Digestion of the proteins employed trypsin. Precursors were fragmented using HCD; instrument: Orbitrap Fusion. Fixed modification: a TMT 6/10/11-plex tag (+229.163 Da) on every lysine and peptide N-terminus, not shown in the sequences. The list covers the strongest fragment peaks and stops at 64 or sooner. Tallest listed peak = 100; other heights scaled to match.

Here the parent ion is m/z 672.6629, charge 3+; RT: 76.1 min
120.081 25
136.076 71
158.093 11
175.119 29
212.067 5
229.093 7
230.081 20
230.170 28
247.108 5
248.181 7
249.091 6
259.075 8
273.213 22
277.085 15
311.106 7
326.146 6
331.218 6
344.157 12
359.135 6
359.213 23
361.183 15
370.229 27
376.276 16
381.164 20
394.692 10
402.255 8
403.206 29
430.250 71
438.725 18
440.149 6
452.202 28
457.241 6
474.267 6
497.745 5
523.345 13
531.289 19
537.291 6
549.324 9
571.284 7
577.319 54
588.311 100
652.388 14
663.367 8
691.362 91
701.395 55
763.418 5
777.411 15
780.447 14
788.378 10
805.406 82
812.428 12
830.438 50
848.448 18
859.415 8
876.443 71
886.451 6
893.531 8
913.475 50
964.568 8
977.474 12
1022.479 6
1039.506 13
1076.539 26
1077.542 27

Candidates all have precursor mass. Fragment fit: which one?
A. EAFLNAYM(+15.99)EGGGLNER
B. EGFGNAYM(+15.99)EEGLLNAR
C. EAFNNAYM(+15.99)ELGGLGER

Result: C, EAFNNAYM(+15.99)ELGGLGER.

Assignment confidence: very high, 99%
Fragment ions:
Imm-F 120.081
Imm-Y 136.076
y1-NH3 158.093
y1 175.119
internal-NN 229.093
whole tag 230.170
internal-M(+15.99)E-CO 249.091
internal-M(+15.99)E-H2O 259.075
internal-M(+15.99)E 277.085
internal-YM(+15.99) 311.106
a1 331.218
y3-NH3 344.157
b1 359.213
y3 361.183
a2 402.255
b2 430.250
internal-YM(+15.99)E 440.149
y4-NH3 457.241
y4 474.267
y5 531.289
a3 549.324
y6-NH3 571.284
b3 577.319
y6 588.311
a4 663.367
b4 691.362
y7 701.395
a5 777.411
b5-NH3 788.378
b5 805.406
y8-H2O 812.428
y8 830.438
a6 848.448
b6-NH3 859.415
b6 876.443
y9-CH4SO 913.475
y9 977.474
b7-NH3 1022.479
b7 1039.506
y10-CH4SO 1076.539
y10-CH4SO iso1 1077.542